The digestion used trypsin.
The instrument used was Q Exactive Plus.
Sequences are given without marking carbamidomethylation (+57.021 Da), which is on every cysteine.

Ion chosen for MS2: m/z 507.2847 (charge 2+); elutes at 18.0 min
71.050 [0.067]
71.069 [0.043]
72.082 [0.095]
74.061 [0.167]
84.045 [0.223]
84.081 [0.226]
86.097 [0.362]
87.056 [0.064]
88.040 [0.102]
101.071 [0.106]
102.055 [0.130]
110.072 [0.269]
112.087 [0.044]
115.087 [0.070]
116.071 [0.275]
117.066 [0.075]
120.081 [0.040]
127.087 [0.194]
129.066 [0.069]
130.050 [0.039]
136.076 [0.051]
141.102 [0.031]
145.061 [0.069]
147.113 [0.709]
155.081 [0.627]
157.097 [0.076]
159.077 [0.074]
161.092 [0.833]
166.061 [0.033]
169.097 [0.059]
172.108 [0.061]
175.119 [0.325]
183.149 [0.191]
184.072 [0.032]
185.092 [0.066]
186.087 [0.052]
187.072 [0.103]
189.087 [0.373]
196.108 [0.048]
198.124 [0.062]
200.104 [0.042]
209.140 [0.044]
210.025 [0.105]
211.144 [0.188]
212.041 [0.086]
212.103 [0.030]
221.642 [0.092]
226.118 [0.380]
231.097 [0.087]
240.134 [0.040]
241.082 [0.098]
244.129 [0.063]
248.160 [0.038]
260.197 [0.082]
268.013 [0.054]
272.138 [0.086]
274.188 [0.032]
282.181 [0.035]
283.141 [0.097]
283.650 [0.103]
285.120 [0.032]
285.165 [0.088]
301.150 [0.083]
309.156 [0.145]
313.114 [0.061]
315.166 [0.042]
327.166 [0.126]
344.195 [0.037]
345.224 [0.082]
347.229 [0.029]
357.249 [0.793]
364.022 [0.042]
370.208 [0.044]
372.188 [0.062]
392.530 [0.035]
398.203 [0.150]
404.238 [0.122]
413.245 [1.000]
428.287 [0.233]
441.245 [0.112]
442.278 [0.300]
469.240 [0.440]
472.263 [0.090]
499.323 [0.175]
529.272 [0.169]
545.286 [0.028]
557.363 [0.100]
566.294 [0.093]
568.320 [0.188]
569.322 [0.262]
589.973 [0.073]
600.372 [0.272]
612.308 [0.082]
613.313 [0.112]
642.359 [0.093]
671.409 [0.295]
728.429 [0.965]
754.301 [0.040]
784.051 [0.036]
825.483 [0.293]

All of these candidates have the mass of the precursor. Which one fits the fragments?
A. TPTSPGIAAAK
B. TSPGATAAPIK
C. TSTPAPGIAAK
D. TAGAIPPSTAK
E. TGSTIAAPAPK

Answer: B (TSPGATAAPIK). Matching b and y ions: 1 for A, 11 for B, 5 for C, 2 for D and 2 for E.

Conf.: 0.99
Assigned peaks: y(9)++ 413.245; y(8) 728.429; a(2) 161.092; y(3) 357.249; y(1) 147.113; int PG 155.081; int PGATAA 469.240; int PGA 226.118; b(2) 189.087; imm. L/I 86.097; y(7) 671.409; y(9) 825.483; y(6) 600.372; y(4) 428.287; imm. K-NH3 84.081; int PG-CO 127.087; int PI-CO 183.149; int PI 211.144; y(5) 499.323; a(1) 74.061; int PGATA 398.203; int PGAT 327.166; y(9)-H2O++ 404.238; int GA-CO 101.071; int GATA 301.150; y(2) 260.197; int SP-CO 157.097; int GA 129.066; int SP 185.092; int ATA 244.129; int AP 169.097; int ATAA 315.166; int AAP 240.134; int API 282.181; int AP-CO 141.102